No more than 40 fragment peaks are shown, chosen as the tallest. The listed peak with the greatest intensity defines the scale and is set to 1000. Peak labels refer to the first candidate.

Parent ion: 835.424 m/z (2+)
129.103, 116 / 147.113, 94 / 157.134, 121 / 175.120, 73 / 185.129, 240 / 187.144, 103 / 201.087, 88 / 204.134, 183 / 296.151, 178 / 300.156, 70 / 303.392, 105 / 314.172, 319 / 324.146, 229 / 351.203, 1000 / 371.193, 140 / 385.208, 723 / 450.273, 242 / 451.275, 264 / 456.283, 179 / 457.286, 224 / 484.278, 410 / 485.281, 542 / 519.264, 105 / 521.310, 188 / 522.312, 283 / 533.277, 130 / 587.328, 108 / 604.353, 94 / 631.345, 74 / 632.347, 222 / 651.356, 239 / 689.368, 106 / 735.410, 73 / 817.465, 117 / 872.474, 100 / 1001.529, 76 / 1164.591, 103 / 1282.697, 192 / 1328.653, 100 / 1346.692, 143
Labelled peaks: 175.120 [y1], 187.144 [a2], 735.410 [y6], 872.474 [y7], 1001.529 [y8], 1164.591 [y9]
Putative peptide: TLQYYEHQVIGYR
Posterior probability: 90%
Elemental formula: C77H112N20O22
Share of listed intensity explained: 7%
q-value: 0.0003
Neutral mass: 1668.833 Da

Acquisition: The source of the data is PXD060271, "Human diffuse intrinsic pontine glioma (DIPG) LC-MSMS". Sample species: Homo sapiens. Recorded for this sample: material: cells; extract: anti-Flag immunoprecipitation. Proteins were proteolysed with trypsin. For these measurements the instrument was Q Exactive HF and fragmentation was done by HCD.